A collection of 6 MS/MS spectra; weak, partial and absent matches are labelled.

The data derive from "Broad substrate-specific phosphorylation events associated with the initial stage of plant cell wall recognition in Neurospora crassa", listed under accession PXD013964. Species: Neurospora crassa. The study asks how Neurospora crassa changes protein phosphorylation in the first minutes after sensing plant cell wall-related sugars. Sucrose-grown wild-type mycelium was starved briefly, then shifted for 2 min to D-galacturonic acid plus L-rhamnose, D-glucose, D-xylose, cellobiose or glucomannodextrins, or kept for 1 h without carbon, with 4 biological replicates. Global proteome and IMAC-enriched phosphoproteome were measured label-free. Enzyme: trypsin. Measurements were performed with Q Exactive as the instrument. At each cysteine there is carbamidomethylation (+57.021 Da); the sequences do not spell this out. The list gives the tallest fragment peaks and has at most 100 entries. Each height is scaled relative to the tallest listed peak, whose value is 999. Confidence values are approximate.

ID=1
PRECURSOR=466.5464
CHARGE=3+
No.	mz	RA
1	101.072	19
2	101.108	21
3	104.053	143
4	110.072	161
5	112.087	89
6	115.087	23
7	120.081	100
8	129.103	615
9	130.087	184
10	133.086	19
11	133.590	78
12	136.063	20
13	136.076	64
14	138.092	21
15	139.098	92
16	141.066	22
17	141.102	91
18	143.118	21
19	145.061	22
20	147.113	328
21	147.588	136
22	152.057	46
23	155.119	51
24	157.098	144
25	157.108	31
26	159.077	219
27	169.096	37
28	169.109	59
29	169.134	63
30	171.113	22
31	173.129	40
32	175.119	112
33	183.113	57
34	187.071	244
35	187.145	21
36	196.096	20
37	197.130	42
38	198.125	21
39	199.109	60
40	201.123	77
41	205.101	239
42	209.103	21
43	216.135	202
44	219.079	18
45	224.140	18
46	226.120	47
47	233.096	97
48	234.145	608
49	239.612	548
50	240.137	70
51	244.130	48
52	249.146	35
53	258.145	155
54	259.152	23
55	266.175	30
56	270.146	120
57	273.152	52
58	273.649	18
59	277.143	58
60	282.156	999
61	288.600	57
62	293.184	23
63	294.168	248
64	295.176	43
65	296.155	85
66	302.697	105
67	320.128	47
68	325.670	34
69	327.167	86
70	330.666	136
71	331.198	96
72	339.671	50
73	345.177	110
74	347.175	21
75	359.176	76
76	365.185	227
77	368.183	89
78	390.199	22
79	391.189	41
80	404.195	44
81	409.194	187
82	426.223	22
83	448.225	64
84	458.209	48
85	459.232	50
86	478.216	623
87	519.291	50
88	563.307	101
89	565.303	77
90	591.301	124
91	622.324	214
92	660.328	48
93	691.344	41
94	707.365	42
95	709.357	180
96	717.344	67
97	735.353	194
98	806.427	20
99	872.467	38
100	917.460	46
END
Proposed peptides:
1) RHDS[Phospho]LSGVTMSK, 0.99
Error: +0.3 ppm; Precursor neutral mass: 1396.617 Da; Order not fixed by the main ion series: R1-H2, V8-T9
Fragment assignments: b4-H3PO4+ = 478.22, y1-H2O+ = 129.10, y2+ = 234.15, b4-H3PO4++ = 239.61, y1+ = 147.11, b2+ = 294.17, b3++ = 205.10, y3+ = 365.19, y6+ = 622.32, y2-H2O+ = 216.14, b7-H3PO4+ = 735.35, b3+ = 409.19, y1-NH3+ = 130.09, y7+ = 709.36, imm. H = 110.07, internal LSG = 258.15, internal GV = 157.10, imm. M = 104.05, b2++ = 147.59, b5-H3PO4+ = 591.30, internal SGVT = 345.18, internal TM = 233.10, imm. R-NH3 = 112.09, b7-H3PO4++ = 368.18, b5-H3PO4++ = 296.16, y5+ = 565.30, internal LS = 201.12, internal LSG-H2O = 240.14, y4-H2O+ = 448.23, b2-NH3+ = 277.14, b4++ = 288.60, internal LS-H2O = 183.11, b6-H3PO4++ = 339.67, internal SGV = 244.13, internal TMS = 320.13, internal SGV-H2O = 226.12, y7-H2O+ = 691.34, internal LS-CO = 173.13, a2+ = 266.18, internal SG = 145.06, y3-H2O+ = 347.18, imm. K = 101.11, b3-H2O++ = 196.10, internal MS = 219.08

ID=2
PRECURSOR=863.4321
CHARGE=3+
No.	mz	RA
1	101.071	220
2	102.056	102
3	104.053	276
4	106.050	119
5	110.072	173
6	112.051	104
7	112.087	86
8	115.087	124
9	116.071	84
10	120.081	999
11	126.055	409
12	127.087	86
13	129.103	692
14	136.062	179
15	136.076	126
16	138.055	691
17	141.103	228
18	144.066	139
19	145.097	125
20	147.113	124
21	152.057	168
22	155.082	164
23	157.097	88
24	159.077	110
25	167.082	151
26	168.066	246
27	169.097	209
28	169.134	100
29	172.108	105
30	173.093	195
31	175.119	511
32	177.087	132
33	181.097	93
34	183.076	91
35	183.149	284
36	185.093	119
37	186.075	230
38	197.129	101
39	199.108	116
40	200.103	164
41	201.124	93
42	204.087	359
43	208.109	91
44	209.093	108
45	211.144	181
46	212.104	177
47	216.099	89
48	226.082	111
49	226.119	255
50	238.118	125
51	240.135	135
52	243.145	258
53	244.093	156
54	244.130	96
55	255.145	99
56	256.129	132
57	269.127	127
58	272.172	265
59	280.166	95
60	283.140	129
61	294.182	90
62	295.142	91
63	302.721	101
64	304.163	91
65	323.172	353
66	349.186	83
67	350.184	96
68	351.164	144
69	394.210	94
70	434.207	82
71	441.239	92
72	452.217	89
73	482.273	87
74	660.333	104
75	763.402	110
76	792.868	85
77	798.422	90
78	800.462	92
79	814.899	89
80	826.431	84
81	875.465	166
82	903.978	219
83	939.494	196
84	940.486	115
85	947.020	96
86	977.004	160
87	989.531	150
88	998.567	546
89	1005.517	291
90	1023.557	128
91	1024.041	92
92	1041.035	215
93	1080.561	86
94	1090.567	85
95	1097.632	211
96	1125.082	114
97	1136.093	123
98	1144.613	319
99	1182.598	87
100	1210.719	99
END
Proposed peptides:
1) QAS[Phospho]VTEPTLENQIVPLKVQEER, 0.65
2) QASVT[Phospho]EPTLENQIVPLKVQEER, 0.20
These differ only in where the modification sits.
Precursor neutral mass: 2587.274 Da
Fragment assignments, assuming the first: y8+ = 998.57, y1+ = 175.12, b18-H2O++ = 1005.52, a1+ = 101.07, y9+ = 1097.63, b2+ = 200.10, b3-H3PO4+ = 269.13, a2+ = 172.11, y5+ = 660.33, imm. E = 102.06, y10+ = 1210.72, y16++ = 947.02, b2-NH3+ = 183.08, y2+ = 304.16, imm. R-NH3 = 112.09

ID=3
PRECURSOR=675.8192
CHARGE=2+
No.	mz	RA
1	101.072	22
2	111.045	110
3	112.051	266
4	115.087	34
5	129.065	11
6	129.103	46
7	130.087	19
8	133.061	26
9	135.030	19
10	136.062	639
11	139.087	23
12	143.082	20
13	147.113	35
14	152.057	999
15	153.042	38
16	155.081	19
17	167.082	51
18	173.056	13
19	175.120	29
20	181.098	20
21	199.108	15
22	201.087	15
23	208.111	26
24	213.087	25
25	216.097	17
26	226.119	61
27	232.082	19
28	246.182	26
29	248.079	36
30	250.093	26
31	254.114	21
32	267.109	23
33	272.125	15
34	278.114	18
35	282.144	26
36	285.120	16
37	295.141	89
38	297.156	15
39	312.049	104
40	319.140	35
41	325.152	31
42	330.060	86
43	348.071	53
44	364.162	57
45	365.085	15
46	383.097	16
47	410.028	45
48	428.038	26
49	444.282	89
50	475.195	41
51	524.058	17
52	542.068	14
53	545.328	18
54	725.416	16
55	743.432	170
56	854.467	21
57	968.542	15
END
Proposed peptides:
1) QSS[Phospho]PQPTTPTVK, 0.85
Error: +0.8 ppm; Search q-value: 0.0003; Precursor neutral mass: 1349.624 Da; Order not fixed by the main ion series: Q1-S2, P4-Q5, P6-T7, P9-T10
Fragment assignments: y7+ = 743.43, y4+ = 444.28, y1-H2O+ = 129.10, y1+ = 147.11, y2+ = 246.18, a1+ = 101.07, y8-NH3+ = 854.47, y1-NH3+ = 130.09, y5+ = 545.33, b2+ = 216.10, y7-H2O+ = 725.42, b3-H3PO4+ = 285.12, b3+ = 383.10, b3-H2O+ = 365.09, y9+ = 968.54

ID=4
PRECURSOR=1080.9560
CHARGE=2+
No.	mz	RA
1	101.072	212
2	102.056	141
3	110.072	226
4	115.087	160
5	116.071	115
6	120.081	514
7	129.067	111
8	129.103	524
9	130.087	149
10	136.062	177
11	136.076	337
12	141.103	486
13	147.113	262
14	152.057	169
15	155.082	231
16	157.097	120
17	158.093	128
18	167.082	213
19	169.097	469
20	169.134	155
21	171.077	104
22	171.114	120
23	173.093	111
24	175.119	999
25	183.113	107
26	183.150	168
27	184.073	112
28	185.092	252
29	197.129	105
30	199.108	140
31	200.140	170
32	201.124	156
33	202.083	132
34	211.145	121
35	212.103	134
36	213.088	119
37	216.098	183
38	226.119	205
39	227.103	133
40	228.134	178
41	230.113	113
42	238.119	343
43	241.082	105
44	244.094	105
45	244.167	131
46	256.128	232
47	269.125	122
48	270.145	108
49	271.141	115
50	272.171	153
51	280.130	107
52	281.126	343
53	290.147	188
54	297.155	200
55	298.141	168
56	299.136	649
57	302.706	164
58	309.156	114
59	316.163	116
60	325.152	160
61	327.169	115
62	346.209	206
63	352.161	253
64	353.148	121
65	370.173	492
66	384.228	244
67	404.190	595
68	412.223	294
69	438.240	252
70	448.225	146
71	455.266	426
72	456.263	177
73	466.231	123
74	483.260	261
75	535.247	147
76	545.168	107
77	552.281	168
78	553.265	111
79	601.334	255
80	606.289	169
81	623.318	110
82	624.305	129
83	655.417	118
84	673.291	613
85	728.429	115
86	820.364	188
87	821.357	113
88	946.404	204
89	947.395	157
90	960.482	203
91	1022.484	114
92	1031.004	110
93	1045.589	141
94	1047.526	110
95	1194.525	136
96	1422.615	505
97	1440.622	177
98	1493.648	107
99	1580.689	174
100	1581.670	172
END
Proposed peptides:
1) APSNISAPMTFGS[Phospho]FPGDNDR, 0.80
2) APSNISAPMT[Phospho]FGSFPGDNDR, 0.20
These differ only in where the modification sits.
Precursor neutral mass: 2159.897 Da
Fragment assignments, assuming the first: y1+ = 175.12, internal PSN = 299.14, y6+ = 673.29, y3+ = 404.19, imm. F = 120.08, y13-H3PO4+ = 1422.62, b4+ = 370.17, a2+ = 141.10, b2+ = 169.10, a5+ = 455.27, internal PSN-H2O = 281.13, b3-H2O+ = 238.12, internal PSNI = 412.22, b5+ = 483.26, b4-H2O+ = 352.16, b3+ = 256.13, y9-H3PO4+ = 946.40, y7+ = 820.36, y2+ = 290.15, a3+ = 228.13, y15-H3PO4+ = 1580.69, b6-H2O+ = 552.28, y11-H3PO4+ = 1194.53, b7-NH3+ = 624.31, y1-NH3+ = 158.09, b5-NH3+ = 466.23, b4-NH3+ = 353.15, b6-NH3+ = 553.27, b7-H2O+ = 623.32, y14-H3PO4+ = 1493.65

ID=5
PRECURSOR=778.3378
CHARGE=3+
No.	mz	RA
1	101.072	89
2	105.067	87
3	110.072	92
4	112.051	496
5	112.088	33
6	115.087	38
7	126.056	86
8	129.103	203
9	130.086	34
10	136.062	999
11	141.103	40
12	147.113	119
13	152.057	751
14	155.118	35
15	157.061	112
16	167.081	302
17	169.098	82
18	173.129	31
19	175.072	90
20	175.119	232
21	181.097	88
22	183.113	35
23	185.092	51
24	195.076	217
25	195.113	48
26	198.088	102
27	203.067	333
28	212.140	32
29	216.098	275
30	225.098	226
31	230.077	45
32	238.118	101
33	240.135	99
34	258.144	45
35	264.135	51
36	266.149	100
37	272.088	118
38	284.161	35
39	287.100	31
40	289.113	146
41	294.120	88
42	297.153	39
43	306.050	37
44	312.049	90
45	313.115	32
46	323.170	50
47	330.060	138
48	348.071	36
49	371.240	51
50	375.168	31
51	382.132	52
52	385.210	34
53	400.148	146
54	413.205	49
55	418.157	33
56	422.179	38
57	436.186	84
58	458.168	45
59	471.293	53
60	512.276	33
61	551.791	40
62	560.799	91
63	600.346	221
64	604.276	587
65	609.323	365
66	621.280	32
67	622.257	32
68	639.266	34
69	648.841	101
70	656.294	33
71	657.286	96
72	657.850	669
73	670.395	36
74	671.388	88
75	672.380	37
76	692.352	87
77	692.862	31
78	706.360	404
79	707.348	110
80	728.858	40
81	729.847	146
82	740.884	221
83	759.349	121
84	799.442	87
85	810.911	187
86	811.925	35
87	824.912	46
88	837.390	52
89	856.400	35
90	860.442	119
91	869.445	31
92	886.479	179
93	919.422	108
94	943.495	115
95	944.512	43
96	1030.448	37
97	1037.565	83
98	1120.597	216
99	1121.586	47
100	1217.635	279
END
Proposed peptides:
1) SDSQVS[Phospho]APS[Phospho]PPPHSQAPGGLTR, 0.95
Error: +1.3 ppm; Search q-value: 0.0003; Precursor neutral mass: 2331.992 Da; Order not fixed by the main ion series: S1-D2, S3-Q4, V5-S9, P17-T21
Fragment assignments: y13++ = 657.85, y12++ = 609.32, b2+ = 203.07, y12+ = 1217.64, y1+ = 175.12, y15-H3PO4++ = 740.88, y6+ = 600.35, y11+ = 1120.60, y9+ = 886.48, b4-H2O+ = 400.15, b3-H2O+ = 272.09, y13-H2O++ = 648.84, b7-H3PO4+ = 657.29, imm. H = 110.07, y11++ = 560.80, a2+ = 175.07, imm. Q = 101.07, y7+ = 671.39, y8+ = 799.44, y14-H3PO4++ = 692.35, y3-H2O+ = 371.24, y11-H2O++ = 551.79, b4+ = 418.16, imm. R-NH3 = 112.09, y10++ = 512.28, y9-NH3+ = 869.45

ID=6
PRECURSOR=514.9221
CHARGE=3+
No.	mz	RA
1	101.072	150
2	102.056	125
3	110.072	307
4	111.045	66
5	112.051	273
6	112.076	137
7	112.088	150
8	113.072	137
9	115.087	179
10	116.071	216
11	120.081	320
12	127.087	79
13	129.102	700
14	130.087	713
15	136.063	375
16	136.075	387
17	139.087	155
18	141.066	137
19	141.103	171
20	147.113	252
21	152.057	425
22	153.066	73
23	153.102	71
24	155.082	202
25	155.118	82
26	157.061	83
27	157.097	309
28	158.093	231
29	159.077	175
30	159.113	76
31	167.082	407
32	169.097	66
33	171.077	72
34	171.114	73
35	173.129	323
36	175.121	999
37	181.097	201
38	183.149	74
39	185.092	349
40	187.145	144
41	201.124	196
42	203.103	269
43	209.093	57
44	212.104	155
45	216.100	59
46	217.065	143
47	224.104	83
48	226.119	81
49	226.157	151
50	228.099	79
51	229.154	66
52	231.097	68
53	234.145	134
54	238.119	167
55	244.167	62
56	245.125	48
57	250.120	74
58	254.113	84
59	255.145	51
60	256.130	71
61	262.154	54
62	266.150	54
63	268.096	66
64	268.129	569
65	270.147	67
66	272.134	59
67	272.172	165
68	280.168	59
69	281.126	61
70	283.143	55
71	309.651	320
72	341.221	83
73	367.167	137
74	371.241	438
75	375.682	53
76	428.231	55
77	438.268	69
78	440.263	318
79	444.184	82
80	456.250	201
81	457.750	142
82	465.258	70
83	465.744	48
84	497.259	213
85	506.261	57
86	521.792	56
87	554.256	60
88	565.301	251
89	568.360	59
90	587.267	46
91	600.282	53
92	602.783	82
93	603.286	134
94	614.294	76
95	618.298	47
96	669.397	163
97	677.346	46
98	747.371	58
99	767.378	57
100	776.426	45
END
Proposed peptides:
1) TTISSASQTKS[Phospho]PVR, 0.98
Error: -0.4 ppm; Precursor neutral mass: 1541.744 Da; Order not fixed by the main ion series: S4-Q8, T9-S11, P12-V13
Fragment assignments: y1+ = 175.12, y3+ = 371.24, b2-H2O+ = 185.09, y4-H3PO4+ = 440.26, b2+ = 203.10, y11-H3PO4++ = 565.30, y1-NH3+ = 158.09, y6-H3PO4+ = 669.40, imm. Q = 101.07, imm. R-NH3 = 112.09, y11++ = 614.29, y5-H3PO4+ = 568.36, y6+ = 767.38, y10-H3PO4++ = 521.79, y6-NH3++ = 375.68